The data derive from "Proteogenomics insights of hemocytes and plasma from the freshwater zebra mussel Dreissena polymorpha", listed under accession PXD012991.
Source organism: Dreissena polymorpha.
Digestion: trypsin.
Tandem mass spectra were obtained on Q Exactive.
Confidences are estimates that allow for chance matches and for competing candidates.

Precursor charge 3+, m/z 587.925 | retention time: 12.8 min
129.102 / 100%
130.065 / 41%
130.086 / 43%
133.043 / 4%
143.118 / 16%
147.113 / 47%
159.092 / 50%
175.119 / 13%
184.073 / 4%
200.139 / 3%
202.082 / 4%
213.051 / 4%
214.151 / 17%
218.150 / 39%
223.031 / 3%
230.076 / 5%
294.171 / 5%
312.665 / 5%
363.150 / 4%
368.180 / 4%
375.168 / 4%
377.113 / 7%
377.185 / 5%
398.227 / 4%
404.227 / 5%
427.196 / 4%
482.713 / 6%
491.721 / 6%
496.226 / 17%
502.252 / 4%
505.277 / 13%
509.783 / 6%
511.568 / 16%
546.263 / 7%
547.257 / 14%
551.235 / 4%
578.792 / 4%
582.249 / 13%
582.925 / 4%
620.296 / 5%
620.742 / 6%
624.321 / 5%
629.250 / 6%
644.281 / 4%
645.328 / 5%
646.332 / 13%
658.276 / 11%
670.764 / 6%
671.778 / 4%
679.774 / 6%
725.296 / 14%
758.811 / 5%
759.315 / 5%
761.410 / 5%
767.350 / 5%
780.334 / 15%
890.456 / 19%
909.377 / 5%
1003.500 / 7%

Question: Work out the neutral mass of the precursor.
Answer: 1760.753 Da, where the mass equals 3 times (m/z − 1.00728).

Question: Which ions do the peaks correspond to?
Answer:
mz,ion
147.113,y1
218.150,y2
404.227,y3
505.277,y4
780.334,y6
909.377,y7
511.568,y12³⁺
230.076,b2
184.073,b3²⁺
725.296,b6
363.150,b6²⁺
427.196,b7²⁺
491.721,b8²⁺
629.250,b10²⁺
679.774,b11²⁺
129.102,y1-H2O
130.086,y1-NH3
200.139,y2-H2O
213.051,b2-NH3
482.713,b8-H2O²⁺
620.742,b10-NH3²⁺
670.764,b11-H2O²⁺
202.082,a2
582.249,parent-NH3³⁺
377.113,int(C(cam)DT)
496.226,int(DHRS)
133.043,Imm-C(cam)
159.092,Imm-W

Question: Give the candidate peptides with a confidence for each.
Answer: NDHRSDKEC(cam)DTWAK, 99%